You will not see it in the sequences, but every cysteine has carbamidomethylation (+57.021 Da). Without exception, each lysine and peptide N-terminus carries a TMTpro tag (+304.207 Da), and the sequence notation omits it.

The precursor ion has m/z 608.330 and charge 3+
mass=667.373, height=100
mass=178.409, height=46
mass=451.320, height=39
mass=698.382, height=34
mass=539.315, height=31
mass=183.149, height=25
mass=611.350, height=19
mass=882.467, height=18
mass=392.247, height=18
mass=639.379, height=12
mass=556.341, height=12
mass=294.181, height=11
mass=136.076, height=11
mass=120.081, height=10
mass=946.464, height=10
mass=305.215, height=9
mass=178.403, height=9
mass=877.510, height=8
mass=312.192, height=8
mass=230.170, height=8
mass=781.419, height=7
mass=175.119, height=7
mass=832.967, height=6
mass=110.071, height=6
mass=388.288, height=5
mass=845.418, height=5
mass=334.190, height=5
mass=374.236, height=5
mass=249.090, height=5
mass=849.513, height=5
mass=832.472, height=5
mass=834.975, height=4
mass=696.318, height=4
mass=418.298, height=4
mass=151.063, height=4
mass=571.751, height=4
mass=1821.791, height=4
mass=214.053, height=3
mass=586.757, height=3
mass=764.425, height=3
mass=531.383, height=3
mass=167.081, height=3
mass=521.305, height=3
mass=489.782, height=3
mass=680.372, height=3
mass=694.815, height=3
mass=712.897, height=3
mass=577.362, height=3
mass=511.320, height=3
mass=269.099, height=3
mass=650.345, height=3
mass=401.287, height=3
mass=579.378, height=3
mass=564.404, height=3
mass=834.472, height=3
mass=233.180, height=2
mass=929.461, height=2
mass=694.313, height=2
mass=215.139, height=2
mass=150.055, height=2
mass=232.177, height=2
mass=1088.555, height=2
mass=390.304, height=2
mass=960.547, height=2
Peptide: SFQPITM(+15.99)SCK
Confidence: confident
Modifications: oxidation on M7
Monoisotopic mass: 1821.9614 Da
Bonds covered: 9 of 9
Protein: YEATS domain-containing protein 2 (YEATS2, Q9ULM3)
Residues: 451-460
Explained peaks:
m/z 120.08: Imm-F
m/z 215.14: internal IT
m/z 249.09: internal TM(+15.99)
m/z 294.18: internal PIT-H2O
m/z 305.22: cleaved tag
m/z 312.19: internal PIT
m/z 392.25: b1
m/z 451.32: y1
m/z 511.32: a2
m/z 521.31: b2-H2O
m/z 539.32: b2
m/z 611.35: y2
m/z 639.38: a3
m/z 650.35: b3-NH3
m/z 667.37: b3
m/z 680.37: y3-H2O
m/z 698.38: y3
m/z 764.43: b4
m/z 781.42: y4-CH4SO
m/z 845.42: y4
m/z 849.51: a5
m/z 877.51: b5
m/z 882.47: y5-CH4SO
m/z 946.46: y5
m/z 960.55: b6-H2O

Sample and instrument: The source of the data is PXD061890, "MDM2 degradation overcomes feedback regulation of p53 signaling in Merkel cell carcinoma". This one is from Homo sapiens. The study tests whether degrading MDM2 (KTX-049, KT-253) activates p53 more potently than inhibiting it (DS-3032) in Merkel cell carcinoma. In this dataset, virus-positive MCC cell lines MKL-1 and WaGa were treated in triplicate with DMSO, KTX-049 or DS-3032 for 1 or 24 h. Their proteomes were profiled by TMT multiplexing, with each run being one fraction of a cell-line plex. The protease used was trypsin. The measurements used Orbitrap Fusion Lumos as the mass spectrometer and HCD for fragmentation.